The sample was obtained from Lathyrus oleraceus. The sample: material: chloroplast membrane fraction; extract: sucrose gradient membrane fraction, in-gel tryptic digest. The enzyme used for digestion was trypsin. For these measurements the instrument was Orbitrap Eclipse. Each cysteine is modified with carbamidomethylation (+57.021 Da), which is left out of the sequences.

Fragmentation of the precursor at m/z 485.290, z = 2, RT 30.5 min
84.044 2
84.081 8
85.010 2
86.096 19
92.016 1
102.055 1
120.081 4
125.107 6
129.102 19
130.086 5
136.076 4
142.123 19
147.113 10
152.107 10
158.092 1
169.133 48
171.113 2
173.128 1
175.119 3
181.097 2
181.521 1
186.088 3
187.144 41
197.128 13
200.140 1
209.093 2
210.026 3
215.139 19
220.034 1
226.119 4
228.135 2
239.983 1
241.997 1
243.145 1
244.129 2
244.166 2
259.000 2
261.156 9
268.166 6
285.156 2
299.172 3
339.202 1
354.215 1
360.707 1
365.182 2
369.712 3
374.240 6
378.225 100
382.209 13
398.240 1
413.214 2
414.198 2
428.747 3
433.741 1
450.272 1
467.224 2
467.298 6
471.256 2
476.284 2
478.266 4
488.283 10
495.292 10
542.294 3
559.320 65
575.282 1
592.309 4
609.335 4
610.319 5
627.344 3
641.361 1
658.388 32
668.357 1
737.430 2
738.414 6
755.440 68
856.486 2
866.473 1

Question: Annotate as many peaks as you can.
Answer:
- 147.113: y1 +K
- 261.156: y2 +N
- 374.240: y3 +L
- 488.283: y4 +N
- 559.320: y5 +A
- 658.388: y6 +V
- 755.440: y7 +P
- 378.225: y7++
- 856.486: y8 +T
- 428.747: y8++
- 215.139: b2 +LT
- 129.102: y1-H2O
- 130.086: y1-NH3
- 243.145: y2-H2O
- 244.129: y2-NH3
- 471.256: y4-NH3
- 542.294: y5-NH3
- 641.361: y6-NH3
- 738.414: y7-NH3
- 369.712: y7-NH3++
- 197.128: b2-H2O
- 187.144: a2
- 476.284: p-H2O++
- 158.092: internal-AN-CO
- 171.113: internal-VA
- 186.088: internal-AN
- 200.140: internal-NL-CO
- 228.135: internal-NL
- 268.166: internal-PVA
- 285.156: internal-VAN
- 299.172: internal-ANL
- 382.209: internal-PVAN
- 398.240: internal-VANL
- 413.214: internal-ANLN
- 495.292: internal-PVANL
- 609.335: internal-PVANLN
- 84.081: Imm-K-NH3
- 86.096: Imm-L/I

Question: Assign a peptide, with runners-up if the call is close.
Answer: LTPVANLNK [99%]